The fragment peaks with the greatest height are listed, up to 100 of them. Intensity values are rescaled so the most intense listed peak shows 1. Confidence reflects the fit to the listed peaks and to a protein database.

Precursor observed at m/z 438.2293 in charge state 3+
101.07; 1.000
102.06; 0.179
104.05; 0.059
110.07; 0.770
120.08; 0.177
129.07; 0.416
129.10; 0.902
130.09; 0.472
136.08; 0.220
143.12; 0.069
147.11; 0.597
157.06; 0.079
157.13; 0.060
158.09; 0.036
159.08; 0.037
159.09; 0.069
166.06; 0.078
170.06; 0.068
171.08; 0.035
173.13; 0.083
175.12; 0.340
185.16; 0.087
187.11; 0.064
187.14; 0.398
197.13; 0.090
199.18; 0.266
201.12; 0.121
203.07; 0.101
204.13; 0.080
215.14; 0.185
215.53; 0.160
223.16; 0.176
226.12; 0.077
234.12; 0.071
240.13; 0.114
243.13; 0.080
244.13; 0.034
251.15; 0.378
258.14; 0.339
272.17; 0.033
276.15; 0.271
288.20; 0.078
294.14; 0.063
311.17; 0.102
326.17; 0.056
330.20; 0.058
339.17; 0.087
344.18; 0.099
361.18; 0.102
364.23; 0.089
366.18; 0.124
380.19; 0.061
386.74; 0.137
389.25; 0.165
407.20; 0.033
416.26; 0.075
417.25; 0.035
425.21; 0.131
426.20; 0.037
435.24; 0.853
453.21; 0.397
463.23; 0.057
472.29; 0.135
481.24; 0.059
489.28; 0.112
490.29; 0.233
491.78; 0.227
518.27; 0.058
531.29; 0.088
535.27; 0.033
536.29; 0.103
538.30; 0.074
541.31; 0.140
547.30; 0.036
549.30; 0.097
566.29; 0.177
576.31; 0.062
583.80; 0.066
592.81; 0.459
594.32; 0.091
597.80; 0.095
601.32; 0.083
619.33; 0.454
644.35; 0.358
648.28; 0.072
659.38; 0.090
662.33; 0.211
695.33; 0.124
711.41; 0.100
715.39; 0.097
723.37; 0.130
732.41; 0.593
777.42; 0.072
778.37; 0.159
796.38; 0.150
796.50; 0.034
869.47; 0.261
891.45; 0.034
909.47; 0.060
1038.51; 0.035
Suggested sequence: GASDIHIETLEK
Assignment confidence: near certain
Formula: C56H93N15O21
Precursor error: -0.7 ppm
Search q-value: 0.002
Neutral mass: 1311.666 Da
Order not shown by the fragments: G1-A2, T9-L10
Ions assigned:
y1 147.11
y2 276.15
y4 490.29
y5 619.33
y6 732.41
y7 869.47
y7²⁺ 435.24
y8²⁺ 491.78
y9²⁺ 549.30
y10²⁺ 592.81
b2 129.07
y1-H2O 129.10
y1-NH3 130.09
y2-H2O 258.14
y5-H2O 601.32
y6-NH3 715.39
y10-H2O²⁺ 583.80
b5-H2O 426.20
a2 101.07
internal-AS 159.08
internal-TL-CO 187.14
internal-TL-H2O 197.13
internal-SD 203.07
internal-TL 215.14
internal-IH-CO 223.16
internal-IE 243.13
internal-IH 251.15
internal-IET-H2O 326.17
internal-IET 344.18
internal-IHI 364.23
internal-DIH 366.18
internal-HIE 380.19
internal-SDIH 453.21
internal-HIET 481.24
imm. E 102.06
imm. H 110.07
Another precursor seems to contribute: RLGVDLGLKGER (3+, m/z 438.26): y1 175.12, y3 361.18, y4 489.28, b5 541.31, y6 659.38, b7 711.41

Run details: Recorded for this sample: organism: microbial mat metagenome (Epsilon- and Gammaproteobacteria); material: filamentous microbial biofilm; setting: shallow-water marine gas vent, about 3 m depth; extract: total protein, Laemmli buffer and urea, in-gel trypsin digest; method: label-free nanoLC-MS/MS, C18, Q Exactive HF, data-dependent acquisition. Cleaved with trypsin.